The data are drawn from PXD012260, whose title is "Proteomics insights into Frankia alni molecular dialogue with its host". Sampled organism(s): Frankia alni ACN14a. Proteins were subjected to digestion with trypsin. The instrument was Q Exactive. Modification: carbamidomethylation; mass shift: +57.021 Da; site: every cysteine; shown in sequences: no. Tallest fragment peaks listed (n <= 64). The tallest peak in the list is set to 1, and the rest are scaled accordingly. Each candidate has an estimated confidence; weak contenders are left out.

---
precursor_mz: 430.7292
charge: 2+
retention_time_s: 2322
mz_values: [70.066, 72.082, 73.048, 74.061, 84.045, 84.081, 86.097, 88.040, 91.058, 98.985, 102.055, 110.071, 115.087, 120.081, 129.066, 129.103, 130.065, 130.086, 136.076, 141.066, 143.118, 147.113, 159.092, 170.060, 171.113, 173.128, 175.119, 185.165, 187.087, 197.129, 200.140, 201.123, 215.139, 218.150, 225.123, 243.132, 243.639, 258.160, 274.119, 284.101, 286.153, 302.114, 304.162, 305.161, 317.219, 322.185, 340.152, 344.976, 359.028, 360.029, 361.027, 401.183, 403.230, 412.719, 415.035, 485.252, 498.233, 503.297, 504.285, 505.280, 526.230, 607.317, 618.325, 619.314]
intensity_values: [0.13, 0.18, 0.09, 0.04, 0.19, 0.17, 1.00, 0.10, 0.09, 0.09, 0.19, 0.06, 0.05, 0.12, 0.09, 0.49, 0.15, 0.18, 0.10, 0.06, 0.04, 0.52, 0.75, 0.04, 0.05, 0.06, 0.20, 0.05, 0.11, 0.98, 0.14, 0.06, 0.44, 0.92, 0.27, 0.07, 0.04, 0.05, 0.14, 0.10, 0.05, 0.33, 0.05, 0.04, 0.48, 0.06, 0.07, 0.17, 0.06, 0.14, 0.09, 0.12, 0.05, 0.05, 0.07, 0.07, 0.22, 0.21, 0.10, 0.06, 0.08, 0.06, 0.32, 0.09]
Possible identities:
#1 ELDWVAK, probability 0.99
PTMs: none | Monoisotopic mass: 859.4440 Da | Explained intensity: 66% | From protein: Proteasome accessory factor PafA2 (FRAAL2870, Q0RLU0) | Protein positions: 350-356 | Organism: Frankia alni | Observed mass: 859.444 Da | Order not fixed by the main ion series: E1-L2
Peaks accounted for: imm(V) (72.082), imm(E-H2O) (84.045), imm(K-NH3) (84.081), imm(L/I) (86.097), imm(D) (88.040), a1 (102.055), y1-H2O (129.103), y1-NH3 (130.086), VA-CO internal (143.118), y1 (147.113), imm(W) (159.092), VA internal (171.113), y2-H2O (200.140), y2-NH3 (201.123), a2 (215.139), y2 (218.150), b2-H2O (225.123), b2 (243.132), y4-NH3^2 (243.639), WV-CO internal (258.160), DW-CO internal (274.119), WV internal (286.153), DW internal (302.114), y3 (317.219), b3-H2O (340.152), DWV internal (401.183), y4 (503.297), b4-H2O (526.230), y5 (618.325)